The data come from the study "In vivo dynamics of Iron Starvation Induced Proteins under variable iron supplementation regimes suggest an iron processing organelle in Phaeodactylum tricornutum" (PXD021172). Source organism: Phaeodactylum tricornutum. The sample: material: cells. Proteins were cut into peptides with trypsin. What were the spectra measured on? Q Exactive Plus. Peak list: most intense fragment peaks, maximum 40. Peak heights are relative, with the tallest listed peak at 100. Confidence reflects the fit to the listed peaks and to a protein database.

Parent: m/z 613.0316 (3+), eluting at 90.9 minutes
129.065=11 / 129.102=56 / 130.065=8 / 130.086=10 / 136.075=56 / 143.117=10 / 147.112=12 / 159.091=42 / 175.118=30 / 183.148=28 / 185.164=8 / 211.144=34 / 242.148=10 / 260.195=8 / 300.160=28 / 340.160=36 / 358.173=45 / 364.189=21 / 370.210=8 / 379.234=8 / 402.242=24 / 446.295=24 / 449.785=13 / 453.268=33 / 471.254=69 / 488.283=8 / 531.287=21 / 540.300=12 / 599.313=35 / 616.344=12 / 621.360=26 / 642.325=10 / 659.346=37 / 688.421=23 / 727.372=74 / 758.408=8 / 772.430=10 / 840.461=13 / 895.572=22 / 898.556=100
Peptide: [Carbamidomethyl]-VSNLQQLVPLLESVIK
Estimated probability: 75%
Other possibilities: other (25%)
Marked peaks: 129.10 is a(1); 130.09 is y(1)-17; 147.11 is y(1); 183.15 is int(PL-28); 211.14 is int(PL); 242.15 is int(LQ); 260.20 is y(2); 340.16 is b(3)-18; 358.17 is b(3); 370.21 is int(LQQ); 446.30 is y(4); 449.79 is y(8)(2+); 453.27 is int(PLLE); 471.25 is b(4); 540.30 is int(PLLES); 599.31 is b(5); 688.42 is y(6); 727.37 is b(6); 840.46 is b(7); 898.56 is y(8)